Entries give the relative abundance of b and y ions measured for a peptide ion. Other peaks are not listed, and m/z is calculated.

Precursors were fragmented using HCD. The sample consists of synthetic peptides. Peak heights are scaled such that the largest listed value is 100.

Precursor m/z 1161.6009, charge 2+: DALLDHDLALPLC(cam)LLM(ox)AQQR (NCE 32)
175.119 (8) = y1
187.071 (6) = b2
300.155 (27) = b3
303.178 (5) = y2
413.239 (4) = b4
431.236 (7) = y3
502.273 (11) = y4
528.266 (5) = b5
649.309 (7) = y5
665.325 (41) = b6
780.352 (64) = b7
893.436 (49) = b8
897.971 (14) = y15 2+
955.485 (3) = y16 2+
964.473 (94) = b9
1012.027 (4) = y17 2+
1035.507 (7) = y8
1068.569 (2) = y18 2+
1077.557 (71) = b10
1104.087 (4) = y19 2+
1148.591 (3) = y9
1174.610 (1) = b11
1245.644 (100) = y10
1287.694 (4) = b12
1358.728 (23) = y11
1429.765 (15) = y12
1542.849 (8) = y13
1657.876 (4) = y14

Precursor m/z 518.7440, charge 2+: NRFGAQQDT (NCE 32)
120.066 (33) = y1
235.092 (27) = y2
271.151 (40) = b2
337.672 (10) = b6 2+
363.151 (6) = y3
418.220 (14) = b3
475.241 (21) = b4
546.278 (88) = b5
674.337 (100) = b6
802.395 (39) = b7
917.422 (29) = b8

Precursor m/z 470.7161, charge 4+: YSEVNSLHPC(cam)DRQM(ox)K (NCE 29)
147.113 (4) = y1
251.103 (15) = b2
363.164 (2) = y8 3+
467.884 (13) = y11 3+
475.713 (48) = y7 2+
500.906 (15) = y12 3+
544.242 (35) = y8 2+
572.931 (8) = y14 3+
578.308 (4) = y4
600.784 (13) = y9 2+
644.300 (37) = y10 2+
701.322 (100) = y11 2+
750.856 (92) = y12 2+
815.377 (4) = y13 2+
950.418 (37) = y7
1087.477 (4) = y8

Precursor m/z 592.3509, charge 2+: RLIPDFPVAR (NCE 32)
175.119 (29) = y1
246.156 (2) = y2
270.192 (4) = b2
371.716 (1) = b6 2+
383.277 (7) = b3
401.216 (3) = y7 2+
420.242 (5) = b7 2+
442.277 (6) = y4
589.346 (100) = y5
595.356 (90) = b5
704.373 (3) = y6
742.425 (24) = b6
801.425 (25) = y7
914.509 (7) = y8
938.546 (8) = b8
1009.583 (11) = b9
1027.594 (12) = y9

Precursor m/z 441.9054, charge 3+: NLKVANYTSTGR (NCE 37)
175.119 (23) = y1
228.134 (7) = b2
232.140 (12) = y2
333.188 (22) = y3
356.229 (3) = b3
420.220 (100) = y4
455.298 (10) = b4
521.268 (49) = y5
526.335 (8) = b5
640.378 (10) = b6
684.331 (7) = y6
798.374 (2) = y7
803.441 (2) = b7
869.411 (5) = y8
968.480 (2) = y9

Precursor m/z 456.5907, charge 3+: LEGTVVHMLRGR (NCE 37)
175.119 (13) = y1
232.140 (11) = y2
243.134 (17) = b2
300.155 (2) = b3
316.687 (3) = y5 2+
385.216 (35) = y6 2+
388.242 (2) = y3
434.750 (29) = y7 2+
484.285 (29) = y8 2+
501.326 (5) = y4
534.808 (9) = y9 2+
563.319 (100) = y10 2+
597.327 (3) = b11 2+
627.840 (47) = y11 2+
632.366 (12) = y5
769.425 (17) = y6
868.493 (6) = y7

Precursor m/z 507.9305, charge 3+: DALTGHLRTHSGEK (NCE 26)
147.113 (3) = y1
187.071 (19) = b2
300.155 (7) = b3
401.203 (2) = b4
420.209 (2) = y4
464.254 (2) = y8 2+
532.783 (4) = y9 2+
561.294 (32) = y10 2+
595.307 (3) = b11 2+
611.818 (100) = y11 2+
658.315 (1) = y6
668.360 (68) = y12 2+
688.339 (5) = b13 2+
703.879 (2) = y13 2+

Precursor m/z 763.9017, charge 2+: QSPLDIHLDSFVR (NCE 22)
508.288 (9) = y4
656.356 (100) = y11 2+
736.399 (9) = y6
873.458 (27) = y7
986.542 (18) = y8

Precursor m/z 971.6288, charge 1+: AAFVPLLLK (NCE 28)
260.197 (3) = y2
290.150 (23) = b3
373.281 (8) = y3
389.218 (14) = b4
486.271 (5) = b5
583.418 (100) = y5
599.355 (8) = b6
682.486 (6) = y6
712.439 (18) = b7
825.523 (11) = b8
829.555 (5) = y7

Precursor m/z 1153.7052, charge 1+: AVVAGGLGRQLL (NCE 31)
171.113 (8) = b2
270.181 (10) = b3
398.240 (12) = b5
455.261 (34) = b6
568.345 (30) = b7
586.367 (16) = y5
756.473 (14) = y7
781.468 (100) = b9
813.494 (16) = y8
884.531 (12) = y9
909.526 (30) = b10
983.600 (12) = y10
1022.611 (50) = b11

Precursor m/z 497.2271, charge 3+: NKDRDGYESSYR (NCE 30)
175.119 (11) = y1
213.111 (2) = y3 2+
256.627 (7) = y4 2+
315.154 (3) = b5 2+
321.148 (4) = y5 2+
338.182 (12) = y2
343.664 (1) = b6 2+
402.680 (2) = y6 2+
425.214 (30) = y3
489.717 (9) = b8 2+
512.246 (100) = y4
566.755 (13) = y9 2+
624.268 (28) = y10 2+
629.300 (12) = b5
641.289 (57) = y5
686.322 (7) = b6
688.315 (98) = y11 2+
804.352 (3) = y6
849.385 (10) = b7
861.374 (5) = y7
978.428 (2) = b8

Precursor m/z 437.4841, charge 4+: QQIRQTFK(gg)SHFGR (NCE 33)
175.119 (24) = y1
232.140 (35) = y2
258.638 (24) = y4 2+
302.154 (18) = y5 2+
379.209 (96) = y3
423.222 (26) = y6 2+
451.746 (5) = b7 2+
459.909 (50) = y10 3+
496.757 (21) = y7 2+
497.604 (42) = y11 3+
516.268 (51) = y4
524.939 (4) = b12 3+
526.310 (15) = b4
540.290 (11) = y12 3+
547.281 (10) = y8 2+
603.300 (100) = y5
611.310 (4) = y9 2+
689.360 (29) = y10 2+
745.902 (3) = y11 2+
845.438 (12) = y6
902.484 (9) = b7
992.506 (4) = y7